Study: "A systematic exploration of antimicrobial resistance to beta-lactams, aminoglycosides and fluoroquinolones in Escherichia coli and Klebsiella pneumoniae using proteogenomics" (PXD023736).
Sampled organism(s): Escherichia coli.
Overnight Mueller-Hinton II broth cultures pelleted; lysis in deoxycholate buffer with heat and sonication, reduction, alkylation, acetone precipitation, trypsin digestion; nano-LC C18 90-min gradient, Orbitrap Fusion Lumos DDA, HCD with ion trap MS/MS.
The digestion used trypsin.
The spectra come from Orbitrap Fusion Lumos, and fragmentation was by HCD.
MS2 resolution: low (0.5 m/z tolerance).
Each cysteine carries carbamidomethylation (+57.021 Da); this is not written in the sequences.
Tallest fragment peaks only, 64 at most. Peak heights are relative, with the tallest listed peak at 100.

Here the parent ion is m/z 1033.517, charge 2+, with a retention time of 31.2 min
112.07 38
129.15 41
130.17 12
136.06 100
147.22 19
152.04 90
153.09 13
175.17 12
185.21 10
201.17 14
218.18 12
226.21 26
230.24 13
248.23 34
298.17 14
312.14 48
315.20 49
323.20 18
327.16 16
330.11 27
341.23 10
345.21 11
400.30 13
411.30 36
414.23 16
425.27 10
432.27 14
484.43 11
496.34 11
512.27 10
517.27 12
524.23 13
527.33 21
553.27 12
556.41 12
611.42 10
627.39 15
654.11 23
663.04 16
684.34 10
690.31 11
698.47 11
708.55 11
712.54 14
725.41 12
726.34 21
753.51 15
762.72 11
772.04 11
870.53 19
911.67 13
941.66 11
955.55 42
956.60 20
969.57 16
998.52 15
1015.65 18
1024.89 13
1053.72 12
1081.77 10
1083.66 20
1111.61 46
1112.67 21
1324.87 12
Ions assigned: 147.22: y_1 +K, 248.23: y_2 +T, 411.30: y_3 +Y, 524.23: y_4 +I, 611.42: y_5 +S, 955.55: y_8 +PSC, 969.57: y_18++, 753.51: b_7, 941.66: b_9 +GM, 998.52: b_10 +G, 1111.61: b_11 +I, 772.04: b_15++, 129.15: y_1-H2O, 230.24: y_2-H2O, 400.30: a_4, 725.41: a_7, 1083.66: a_11, 136.06: immonium Y, 956.60: y_8 isotope, 1112.67: b_11 isotope
Possible identities:
  KISVMGHGMGIPSCSIYTK | high
PTMs: only the fixed ones
Formula: C89H148N24O26S3
Share of listed intensity explained: 39%
Bonds covered: 10 of 18
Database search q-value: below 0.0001
Taxon: Escherichia coli
Precursor neutral mass: 2065.019 Da
Stretches of unproven order: I2-H7, G8-M9, P12-C14